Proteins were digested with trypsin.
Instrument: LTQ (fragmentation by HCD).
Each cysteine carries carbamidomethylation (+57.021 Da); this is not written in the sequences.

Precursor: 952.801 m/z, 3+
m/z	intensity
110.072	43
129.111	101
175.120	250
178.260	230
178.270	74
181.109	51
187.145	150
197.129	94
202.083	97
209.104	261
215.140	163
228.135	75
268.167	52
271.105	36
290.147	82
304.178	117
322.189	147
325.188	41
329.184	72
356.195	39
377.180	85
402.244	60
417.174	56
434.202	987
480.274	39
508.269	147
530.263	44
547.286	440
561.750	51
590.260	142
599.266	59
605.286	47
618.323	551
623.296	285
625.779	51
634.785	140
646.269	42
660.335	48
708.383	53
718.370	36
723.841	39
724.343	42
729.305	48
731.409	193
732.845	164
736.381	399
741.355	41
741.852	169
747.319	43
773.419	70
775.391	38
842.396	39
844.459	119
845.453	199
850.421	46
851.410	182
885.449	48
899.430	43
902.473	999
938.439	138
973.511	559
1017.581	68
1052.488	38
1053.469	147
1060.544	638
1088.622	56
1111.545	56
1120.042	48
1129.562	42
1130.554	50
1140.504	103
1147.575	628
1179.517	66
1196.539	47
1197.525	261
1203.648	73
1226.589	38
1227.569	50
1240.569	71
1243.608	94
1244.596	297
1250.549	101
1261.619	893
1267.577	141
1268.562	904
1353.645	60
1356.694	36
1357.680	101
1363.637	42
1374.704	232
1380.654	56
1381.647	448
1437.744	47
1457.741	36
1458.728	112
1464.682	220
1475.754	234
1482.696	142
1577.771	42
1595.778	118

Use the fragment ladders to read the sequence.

The precursor appears at m/z 952.801 with charge 3+; its neutral mass is 2855.381 Da.

y ladder as read from the C-terminus, with water plus a proton (19.018) as the base:
y1 175.120: +156.102 = R
y2 290.147: +115.027 = D
y3 377.180: +87.033 = S
y4 434.202: +57.022 = G
y5 547.286: +113.084 = L/I
y6 618.323: +71.037 = A
y7 731.409: +113.086 = L/I
y8 845.453: +114.044 = N
y9 902.473: +57.020 = G
y10 973.511: +71.038 = A
y11 1060.544: +87.033 = S
y12 1147.575: +87.031 = S
y13 1261.619: +114.044 = N
y14 1374.704: +113.085 = L/I
y15 1475.754: +101.050 = T
Between the last y ion and the whole peptide (MH+): 1380.63 = a stretch that the mass alone does not identify

We read the b series from the N-terminus, starting from a proton (1.007):
b2 209.104: +208.097 = a mass that would fit A + H
b3 322.189: +113.085 = L/I
b4 508.269: +186.080 = W
b5 623.296: +115.027 = D
b6 736.381: +113.085 = L/I
b7 851.410: +115.029 = possibly D
b8 938.439: +87.029 = S
b9 1053.469: +115.030 = D
b10 1140.504: +87.035 = S
b11 1197.525: +57.021 = G
b12 1268.562: +71.037 = A
b13 1381.647: +113.085 = L/I
b14 1482.696: +101.049 = T
b15 1595.778: +113.082 = L/I

That gives <208.097>LWDL<115.029>SDSGALTLNSSAGNLALGSDR; these steps do not settle the rest. L = Leu or Ile.

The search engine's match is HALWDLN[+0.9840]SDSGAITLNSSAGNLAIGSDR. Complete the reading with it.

HA accounts for the 208.097 gap (calc. 208.096).
N[+0.9840] accounts for the 115.029 gap (calc. 115.027).
Calculated mass 2855.369 Da; observed 2855.381 Da.

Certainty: secure, 98%
Labelled peaks: y9 (902.47); y4 (434.20); b12 (1268.56); y13 (1261.62); y11 (1060.54); y12 (1147.58); y10 (973.51); y6 (618.32); b13 (1381.65); y5 (547.29); b6 (736.38); y13-NH3 (1244.60); b5 (623.30); b11 (1197.53); b2 (209.10); y1 (175.12); y15 (1475.75); y14 (1374.70); b14-H2O (1464.68); y8 (845.45); y7 (731.41); b7 (851.41); b14^2 (741.85); b14-H2O^2 (732.85); IT internal (215.14); IT-CO internal (187.15); b9 (1053.47); b3 (322.19); b4 (508.27); b11-H2O^2 (590.26); b14 (1482.70); b12^2 (634.79); b8 (938.44); b15 (1595.78); b3-H2O (304.18); y15-NH3 (1458.73); b10 (1140.50); y14-NH3 (1357.68); b12-H2O (1250.55); NS internal (202.08); y13-H2O (1243.61); IT-H2O internal (197.13); y3 (377.18); y2 (290.15); LN internal (228.14); TLN internal (329.18); a12 (1240.57); b11-H2O (1179.52); a13 (1353.65); b11^2 (599.27); y4-NH3 (417.17); a6 (708.38); b10-H2O^2 (561.75); b12-H2O^2 (625.78); a2 (181.11); y12-NH3 (1130.55); b22^2 (1120.04); y9-NH3 (885.45); b5-H2O (605.29); y5-NH3 (530.26); imm H (110.07); y12-H2O (1129.56); b13-H2O (1363.64); b15-H2O (1577.77); a4 (480.27); AGNL internal (356.20); y14-H2O (1356.69); b6-H2O (718.37); y15-H2O (1457.74)